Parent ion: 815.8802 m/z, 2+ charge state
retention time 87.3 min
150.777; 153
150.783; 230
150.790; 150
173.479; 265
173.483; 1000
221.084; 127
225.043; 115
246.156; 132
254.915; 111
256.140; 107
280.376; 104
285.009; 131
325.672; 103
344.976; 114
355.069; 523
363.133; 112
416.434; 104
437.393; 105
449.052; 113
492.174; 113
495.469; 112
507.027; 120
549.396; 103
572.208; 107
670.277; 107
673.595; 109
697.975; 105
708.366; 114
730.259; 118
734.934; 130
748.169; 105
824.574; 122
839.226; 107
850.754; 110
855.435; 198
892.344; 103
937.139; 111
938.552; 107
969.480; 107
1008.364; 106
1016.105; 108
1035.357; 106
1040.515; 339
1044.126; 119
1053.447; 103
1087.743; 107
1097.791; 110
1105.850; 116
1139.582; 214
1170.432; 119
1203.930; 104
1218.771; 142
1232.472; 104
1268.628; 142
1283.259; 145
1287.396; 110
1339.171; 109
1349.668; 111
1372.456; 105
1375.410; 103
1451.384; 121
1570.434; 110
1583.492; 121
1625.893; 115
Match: M[Oxidation]SQEVANFFVSEAR [near certain, 99%]
Molecular formula: C70H107N19O24S
Explained intensity: 16%
Bond coverage: 7 of 13
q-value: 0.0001
Protein match: folate gamma-glutamyl hydrolase (CHLRE_06g275050v5, A8HVE0)
Protein positions: 310-323
Measured neutral mass: 1629.746 Da
Order not fixed by the main ion series: M1-Q3, F9-E12, A13-R14
Assigned peaks:
- 246.156: y2
- 708.366: y6
- 855.435: y7
- 969.480: y8
- 1040.515: y9
- 1139.582: y10
- 1268.628: y11
- 363.133: b3
- 492.174: b4

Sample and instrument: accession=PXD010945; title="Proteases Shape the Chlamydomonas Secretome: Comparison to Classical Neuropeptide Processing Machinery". Derived from Chlamydomonas reinhardtii. Sample details: material: soluble secretome of mating gametes; extract: SDS-PAGE gel slice, tryptic digest. Proteins were proteolysed with trypsin. Fragment spectra were generated by HCD and measured on Orbitrap Fusion.